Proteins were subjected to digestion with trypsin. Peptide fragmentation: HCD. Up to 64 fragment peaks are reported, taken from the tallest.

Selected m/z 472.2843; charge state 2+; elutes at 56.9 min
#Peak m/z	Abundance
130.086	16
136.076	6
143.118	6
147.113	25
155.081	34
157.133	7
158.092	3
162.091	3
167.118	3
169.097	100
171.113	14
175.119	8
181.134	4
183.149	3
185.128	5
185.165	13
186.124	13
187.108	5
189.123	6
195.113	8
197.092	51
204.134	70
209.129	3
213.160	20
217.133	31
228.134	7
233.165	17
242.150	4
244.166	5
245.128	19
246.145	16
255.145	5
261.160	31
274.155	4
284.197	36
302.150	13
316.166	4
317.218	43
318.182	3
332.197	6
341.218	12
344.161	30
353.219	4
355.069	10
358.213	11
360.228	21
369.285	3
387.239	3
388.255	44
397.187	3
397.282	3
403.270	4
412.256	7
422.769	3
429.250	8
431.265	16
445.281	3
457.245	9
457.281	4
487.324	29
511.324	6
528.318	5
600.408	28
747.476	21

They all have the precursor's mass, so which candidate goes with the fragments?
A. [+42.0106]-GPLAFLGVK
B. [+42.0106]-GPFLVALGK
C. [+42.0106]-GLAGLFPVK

Answer: B
Matched b and y ions by option: 4 for A, 12 for B and 2 for C.

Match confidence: confident, 99%
Fragment ions: [(169.097, "a2"), (204.134, "y2"), (197.092, "b2"), (388.255, "y4"), (317.218, "y3"), (284.197, "int. LVA"), (217.133, "int. PF-CO"), (261.160, "int. FL"), (344.161, "b3"), (487.324, "y5"), (600.408, "y6"), (147.113, "y1"), (747.476, "y7"), (360.228, "int. FLV"), (213.160, "int. LV"), (245.128, "int. PF"), (233.165, "int. FL-CO"), (130.086, "y1-NH3"), (431.265, "int. FLVA"), (171.113, "int. VA"), (186.124, "y2-H2O"), (185.165, "int. LV-CO"), (341.218, "int. VALG"), (358.213, "int. PFL"), (457.245, "b4"), (429.250, "a4"), (157.133, "int. AL-CO"), (143.118, "int. VA-CO"), (528.318, "int. PFLVA"), (244.166, "y5^2"), (185.128, "int. AL"), (187.108, "y2-NH3"), (316.166, "a3"), (457.281, "int. PFLV"), (242.150, "int. ALG"), (397.282, "int. LVAL"), (422.769, "y8^2")]